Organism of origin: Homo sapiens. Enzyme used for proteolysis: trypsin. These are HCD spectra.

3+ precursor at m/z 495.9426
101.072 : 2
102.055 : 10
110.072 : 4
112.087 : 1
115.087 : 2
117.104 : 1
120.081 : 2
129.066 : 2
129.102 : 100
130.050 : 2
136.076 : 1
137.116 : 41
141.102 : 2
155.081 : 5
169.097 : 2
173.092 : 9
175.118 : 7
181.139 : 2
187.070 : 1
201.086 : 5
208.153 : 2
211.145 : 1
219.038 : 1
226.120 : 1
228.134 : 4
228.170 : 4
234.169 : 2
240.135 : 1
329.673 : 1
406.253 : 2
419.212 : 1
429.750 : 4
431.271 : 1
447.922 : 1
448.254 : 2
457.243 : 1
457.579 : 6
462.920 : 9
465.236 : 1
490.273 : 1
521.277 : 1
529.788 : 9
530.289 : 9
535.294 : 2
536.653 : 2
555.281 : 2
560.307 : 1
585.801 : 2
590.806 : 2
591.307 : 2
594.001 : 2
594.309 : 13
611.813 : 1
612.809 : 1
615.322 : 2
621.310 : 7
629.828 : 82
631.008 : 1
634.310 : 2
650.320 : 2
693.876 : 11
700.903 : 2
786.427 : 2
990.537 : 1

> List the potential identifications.
VKAEAEAAREKQR
P(correct): 99%

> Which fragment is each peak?
175.118 -> y1 | 431.271 -> y3 | 429.750 -> y7(2+) | 529.788 -> y9(2+) | 594.309 -> y10(2+) | 629.828 -> y11(2+) | 693.876 -> y12(2+) | 462.920 -> y12(3+) | 228.170 -> b2 | 521.277 -> y9-NH3(2+) | 585.801 -> y10-NH3(2+) | 621.310 -> y11-NH3(2+) | 211.145 -> b2-NH3 | 141.102 -> b3-H2O(2+) | 101.072 -> immonium Q | 102.055 -> immonium E | 112.087 -> immonium R-NH3 | 530.289 -> y9(2+) isotope